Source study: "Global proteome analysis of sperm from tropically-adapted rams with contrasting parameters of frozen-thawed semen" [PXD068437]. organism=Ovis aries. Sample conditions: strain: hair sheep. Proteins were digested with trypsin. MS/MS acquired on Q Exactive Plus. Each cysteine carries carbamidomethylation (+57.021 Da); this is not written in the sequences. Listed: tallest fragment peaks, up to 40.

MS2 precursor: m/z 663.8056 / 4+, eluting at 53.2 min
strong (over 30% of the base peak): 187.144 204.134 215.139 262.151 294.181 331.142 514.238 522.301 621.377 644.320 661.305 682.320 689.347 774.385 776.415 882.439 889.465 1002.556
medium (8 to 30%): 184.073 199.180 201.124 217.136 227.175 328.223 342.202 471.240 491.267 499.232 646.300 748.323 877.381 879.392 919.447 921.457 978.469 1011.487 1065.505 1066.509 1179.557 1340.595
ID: PACGLLCKPGCVCNSGFLFHDSR (highly likely, 90%)
Modified residues: only the fixed ones
Molecular formula: C112H174N34O33S4
Monoisotopic mass: 2651.1865 Da
Error: +2.5 ppm
Bond coverage: 9 of 22
Observed mass: 2651.193 Da
Fragment matches:
y(2) 262.151
y(4) 514.238
y(5) 661.305
y(6) 774.385
y(7) 921.457
y(8) 978.469
y(9) 1065.505
y(10) 1179.557
b(5) 499.232
b(8)-H2O 882.439
a(5) 471.240
CGL internal 331.142
y(9) isotope 1066.509